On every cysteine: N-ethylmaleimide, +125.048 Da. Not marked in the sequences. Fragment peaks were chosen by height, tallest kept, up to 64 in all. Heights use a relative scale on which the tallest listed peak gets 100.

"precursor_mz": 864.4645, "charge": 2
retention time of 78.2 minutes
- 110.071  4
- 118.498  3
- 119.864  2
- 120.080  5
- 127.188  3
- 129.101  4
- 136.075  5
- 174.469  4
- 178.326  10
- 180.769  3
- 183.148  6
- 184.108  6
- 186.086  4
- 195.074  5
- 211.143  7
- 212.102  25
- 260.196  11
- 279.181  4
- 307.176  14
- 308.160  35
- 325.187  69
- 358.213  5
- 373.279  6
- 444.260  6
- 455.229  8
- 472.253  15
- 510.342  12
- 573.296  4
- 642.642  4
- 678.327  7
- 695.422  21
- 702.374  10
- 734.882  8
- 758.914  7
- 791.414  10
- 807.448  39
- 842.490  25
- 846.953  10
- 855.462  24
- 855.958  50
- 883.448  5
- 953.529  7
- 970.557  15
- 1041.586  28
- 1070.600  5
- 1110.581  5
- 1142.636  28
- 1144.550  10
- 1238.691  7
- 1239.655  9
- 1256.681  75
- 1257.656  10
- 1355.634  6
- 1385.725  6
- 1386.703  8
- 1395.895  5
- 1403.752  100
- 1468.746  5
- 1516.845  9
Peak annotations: y_2 +LK (260.196), y_3 +I (373.279), y_4 +H (510.342), y_6 +GQ (695.422), y_7 +F (842.490), y_8 +Q (970.557), y_9 +A (1041.586), y_10 +T (1142.636), y_11 +N (1256.681), y_12 +F (1403.752), y_12(2+) (702.374), y_13 +I (1516.845), y_13(2+) (758.914), y_14(2+) +P (807.448), b_2 +NP (212.102), b_3 +I (325.187), b_4 +F (472.253), b_12 (1355.634), b_12(2+) (678.327), b_13 +I (1468.746), b_13(2+) (734.882), b_14(2+) +L (791.414), y_1-H2O (129.101), y_8-NH3 (953.529), y_11-NH3 (1239.655), y_12-H2O (1385.725), y_12-NH3 (1386.703), b_2-NH3 (195.074), b_3-H2O (307.176), b_3-NH3 (308.160), b_4-NH3 (455.229), a_2 (184.108), a_4 (444.260), parent-H2O(2+) (855.462), parent-NH3(2+) (855.958), int. PI-CO (183.148), int. PI (211.143), int. PIF (358.213), imm(H) (110.071), imm(F) (120.080)
Best hit: NPIFNTAQFGQHILK
Confidence in the match: 0.99
Modified residues: none
Mass error: -0.6 ppm
Intensity explained: 87%
Cleavages seen: 13 of 14
Neutral mass: 1726.914 Da
Termini: one end was not made by the enzyme

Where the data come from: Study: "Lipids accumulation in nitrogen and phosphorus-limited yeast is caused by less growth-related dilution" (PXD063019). The study covers Yarrowia lipolytica and Rhodotorula toruloides. Conditions of this sample: strain: IFO0880; material: cells; method: label-free data-dependent acquisition, Orbitrap Fusion Lumos. Protease used: trypsin. These are HCD spectra.